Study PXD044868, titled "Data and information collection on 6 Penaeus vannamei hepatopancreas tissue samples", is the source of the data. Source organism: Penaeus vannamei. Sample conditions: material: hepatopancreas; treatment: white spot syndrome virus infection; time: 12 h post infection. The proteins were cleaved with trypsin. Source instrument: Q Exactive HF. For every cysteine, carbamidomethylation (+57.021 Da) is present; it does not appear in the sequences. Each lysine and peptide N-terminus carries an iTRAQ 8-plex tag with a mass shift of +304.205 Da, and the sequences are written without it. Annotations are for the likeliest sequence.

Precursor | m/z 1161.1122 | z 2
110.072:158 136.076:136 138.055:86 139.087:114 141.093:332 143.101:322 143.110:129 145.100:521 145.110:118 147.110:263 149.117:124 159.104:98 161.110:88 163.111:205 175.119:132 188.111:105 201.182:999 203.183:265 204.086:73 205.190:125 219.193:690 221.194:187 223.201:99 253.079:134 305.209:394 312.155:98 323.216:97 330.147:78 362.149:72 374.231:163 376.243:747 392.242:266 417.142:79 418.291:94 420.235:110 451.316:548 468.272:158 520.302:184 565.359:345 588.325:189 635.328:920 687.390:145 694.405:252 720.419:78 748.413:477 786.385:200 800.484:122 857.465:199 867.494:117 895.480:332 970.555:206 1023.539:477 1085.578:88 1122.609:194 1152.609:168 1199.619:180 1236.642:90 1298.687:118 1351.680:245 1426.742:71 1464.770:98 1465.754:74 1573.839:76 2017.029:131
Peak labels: {"451.316": "y1", "565.359": "y2", "694.405": "y3", "857.465": "y4", "970.555": "y5", "1085.578": "y6", "1199.619": "y7", "1298.687": "y8", "1426.742": "y9", "392.242": "b1", "520.302": "b2", "635.328": "b3", "748.413": "b4", "895.480": "b5", "1023.539": "b6", "1122.609": "b7", "1236.642": "b8", "1351.680": "b9", "1464.770": "b10", "720.419": "a4", "1152.609": "precursor-17^2", "136.076": "Y immonium"}
Possible peptides:
* SQDLFQVNDLYENK | almost certain, 99%
Modified residues: only the fixed ones | Backbone bonds with an ion: 13 of 13 | Residues whose order the peaks leave open: none